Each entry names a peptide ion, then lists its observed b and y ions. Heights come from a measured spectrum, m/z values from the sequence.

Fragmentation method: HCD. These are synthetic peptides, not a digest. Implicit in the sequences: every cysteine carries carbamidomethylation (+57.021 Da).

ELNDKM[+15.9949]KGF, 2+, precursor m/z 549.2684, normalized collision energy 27
166.0863 ... 21 [y1]
223.1077 ... 42 [y2]
243.1339 ... 42 [b2]
313.6702 ... 6 [y5++]
351.2027 ... 22 [y3]
357.1768 ... 10 [b3]
371.1836 ... 6 [y6++]
428.2051 ... 91 [y7++]
438.2182 ... 12 [b7++]
466.7289 ... 59 [b8++]
472.2038 ... 9 [b4]
484.7471 ... 58 [y8++]
498.2381 ... 21 [y4]
600.2988 ... 6 [b5]
626.3331 ... 40 [y5]
741.3600 ... 37 [y6]
747.3342 ... 9 [b6]
855.4029 ... 100 [y7]
875.4291 ... 16 [b7]
932.4506 ... 6 [b8]

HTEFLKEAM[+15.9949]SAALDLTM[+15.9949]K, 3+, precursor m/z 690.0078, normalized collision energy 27
147.1128 ... 33 [y1]
239.1139 ... 80 [b2]
294.1482 ... 32 [y2]
395.1959 ... 14 [y3]
443.2269 ... 8 [b7++]
478.7455 ... 9 [b8++]
508.2799 ... 54 [y4]
552.2631 ... 13 [b9++]
623.3069 ... 47 [y5]
628.3090 ... 43 [b5]
631.2977 ... 9 [b11++]
666.8163 ... 14 [b12++]
723.3583 ... 16 [b13++]
736.3909 ... 48 [y6]
780.8718 ... 100 [b14++]
807.4280 ... 57 [y7]
837.4138 ... 10 [b15++]
878.4652 ... 37 [y8]
915.4548 ... 67 [y16++]
965.4972 ... 60 [y9]
965.9786 ... 75 [y17++]

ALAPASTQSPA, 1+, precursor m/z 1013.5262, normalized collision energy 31
185.1284 ... 21 [b2]
187.1077 ... 100 [y2]
256.1656 ... 23 [b3]
274.1397 ... 45 [y3]
353.2183 ... 18 [b4]
424.2554 ... 21 [b5]
511.2875 ... 22 [b6]
612.3351 ... 21 [b7]
758.3679 ... 85 [y8]
827.4258 ... 28 [b9]
829.4050 ... 23 [y9]

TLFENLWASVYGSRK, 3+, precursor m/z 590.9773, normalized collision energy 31
147.1128 ... 2 [y1]
215.1390 ... 39 [b2]
303.2139 ... 1 [y2]
305.6690 ... 4 [y5++]
355.2032 ... 1 [y6++]
362.2074 ... 3 [b3]
390.2459 ... 2 [y3]
398.7192 ... 4 [y7++]
434.2378 ... 3 [y8++]
447.2674 ... 16 [y4]
491.2500 ... 1 [b4]
527.2775 ... 9 [y9++]
583.8195 ... 7 [y10++]
610.3307 ... 36 [y5]
640.8409 ... 21 [y11++]
705.3622 ... 29 [y12++]
709.3992 ... 9 [y6]
718.3770 ... 3 [b6]
778.8964 ... 100 [y13++]
796.4312 ... 37 [y7]
835.4385 ... 4 [y14++]
867.4683 ... 50 [y8]
904.4564 ... 1 [b7]
1053.5476 ... 35 [y9]
1166.6317 ... 5 [y10]
1280.6746 ... 4 [y11]